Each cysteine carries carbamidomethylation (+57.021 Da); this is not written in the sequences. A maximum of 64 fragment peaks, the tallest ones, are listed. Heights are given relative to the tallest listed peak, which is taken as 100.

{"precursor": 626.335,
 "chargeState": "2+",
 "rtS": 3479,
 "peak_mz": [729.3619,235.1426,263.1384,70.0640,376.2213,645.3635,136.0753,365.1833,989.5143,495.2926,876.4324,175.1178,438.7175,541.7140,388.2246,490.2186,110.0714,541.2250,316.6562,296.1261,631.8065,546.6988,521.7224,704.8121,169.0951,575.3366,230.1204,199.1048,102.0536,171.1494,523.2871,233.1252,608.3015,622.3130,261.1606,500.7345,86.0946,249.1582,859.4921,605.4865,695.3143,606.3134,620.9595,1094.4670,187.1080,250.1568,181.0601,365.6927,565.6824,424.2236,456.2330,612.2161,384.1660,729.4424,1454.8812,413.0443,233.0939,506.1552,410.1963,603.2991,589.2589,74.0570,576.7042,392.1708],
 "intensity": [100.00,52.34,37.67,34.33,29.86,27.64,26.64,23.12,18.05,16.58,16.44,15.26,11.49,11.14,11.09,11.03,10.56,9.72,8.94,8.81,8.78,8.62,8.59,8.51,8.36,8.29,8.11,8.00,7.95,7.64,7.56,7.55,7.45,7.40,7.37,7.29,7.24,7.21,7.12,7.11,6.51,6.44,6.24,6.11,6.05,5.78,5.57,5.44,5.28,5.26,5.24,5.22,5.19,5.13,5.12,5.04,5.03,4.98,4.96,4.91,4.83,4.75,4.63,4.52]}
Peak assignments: y1 +R (175.1178); y6 2+ (316.6562); y7 +P (729.3619); y7 2+ (365.1833); y8 +F (876.4324); y8 2+ (438.7175); y9 +L (989.5143); b2 +YV (263.1384); b3 +L (376.2213); b4 +F (523.2871); a2 (235.1426); a4 (495.2926); int PA (169.0951); int LF (261.1606); P immonium (70.0640); L/I immonium (86.0946); Y immonium (136.0753)
Leading candidate: YVLFPATNNGR (90%)
Chemical formula: C57H86N16O16
Cleavages seen: 5 of 10
Protein match: Electron transfer flavoprotein alpha subunit (etfA1, I3R858)
Organism: Haloferax mediterranei
Precursor neutral mass: 1250.655 Da
Residues whose order the peaks leave open: Y1-V2, A6-G10

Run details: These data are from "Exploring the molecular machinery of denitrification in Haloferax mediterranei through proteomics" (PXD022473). The biological material was derived from Haloferax mediterranei ATCC 33500. Recorded for this sample: strain: R-4 (ATCC 33500); material: membrane fraction (detergent micelles); genotype: wild type; treatment: anaerobic with 50 mM nitrate (denitrifying); time: 6 days anaerobic incubation; medium: 20% salt water with 0.5% yeast extract; extract: Triton X-100 solubilised membrane proteins; method: reversed-phase peptide LC, positive ESI QTOF, Auto MS/MS. The peptides come from proteins digested with trypsin. Acquired with CID fragmentation.